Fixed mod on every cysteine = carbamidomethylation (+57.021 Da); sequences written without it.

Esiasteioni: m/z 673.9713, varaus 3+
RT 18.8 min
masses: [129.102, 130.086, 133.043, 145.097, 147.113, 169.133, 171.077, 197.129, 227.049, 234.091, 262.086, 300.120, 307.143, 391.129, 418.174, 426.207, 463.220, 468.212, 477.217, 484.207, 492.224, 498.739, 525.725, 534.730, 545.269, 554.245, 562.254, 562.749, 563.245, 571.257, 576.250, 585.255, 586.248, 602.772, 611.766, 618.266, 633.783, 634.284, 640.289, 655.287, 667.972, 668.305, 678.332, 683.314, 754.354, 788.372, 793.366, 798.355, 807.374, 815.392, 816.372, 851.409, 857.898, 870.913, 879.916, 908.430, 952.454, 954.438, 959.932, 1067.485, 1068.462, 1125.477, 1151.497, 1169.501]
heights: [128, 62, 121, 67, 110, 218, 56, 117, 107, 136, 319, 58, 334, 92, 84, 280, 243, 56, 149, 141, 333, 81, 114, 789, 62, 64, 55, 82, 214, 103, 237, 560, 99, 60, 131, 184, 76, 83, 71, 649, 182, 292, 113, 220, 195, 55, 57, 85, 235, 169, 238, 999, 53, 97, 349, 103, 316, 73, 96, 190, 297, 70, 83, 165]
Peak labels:
ion	m/z
y1-H2O	129.102
y1-NH3	130.086
imm(C(cam))	133.043
y1	147.113
int(PV-CO)	169.133
int(PV)	197.129
a2	234.091
b2	262.086
y2	307.143
b3	391.129
y3-NH3	418.174
y7²⁺	426.207
b8-H2O²⁺	468.212
b8²⁺	477.217
y4	492.224
b9-H2O²⁺	525.725
b9²⁺	534.730
int(PVYGQ)	545.269
b10-H2O²⁺	576.250
b10²⁺	585.255
y10²⁺	602.772
b5	618.266
b11²⁺	633.783
b11²⁺ 13C	634.284
y16³⁺	640.289
y5	655.287
prec-H2O³⁺	667.972
prec-H2O³⁺ 13C	668.305
b12²⁺	683.314
y6	754.354
a7	788.372
b7-H2O	798.355
y14²⁺	815.392
b7	816.372
y7	851.409
y15-H2O²⁺	870.913
y15²⁺	879.916
y8	952.454
y16²⁺	959.932
y9	1067.485
b9	1068.462
b10-H2O	1151.497
b10	1169.501
Interpretation: TCEARPTHDTPVYGQCK
Estimated probability: 99%
Modifications: only the fixed ones | Intensity explained: 81% | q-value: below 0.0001 | Protein: Cystatin fetuin-B-type domain-containing protein (A0A8P4G3X5) | Position in protein: 100-116 | Species: Dicentrarchus labrax | Order not fixed by the main ion series: A4-R5, P6-T7, G14-Q15

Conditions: Sample origin: Dicentrarchus labrax. Conditions of this sample: material: blood serum. The digesting enzyme was trypsin. Instrument used: Orbitrap Exploris 480.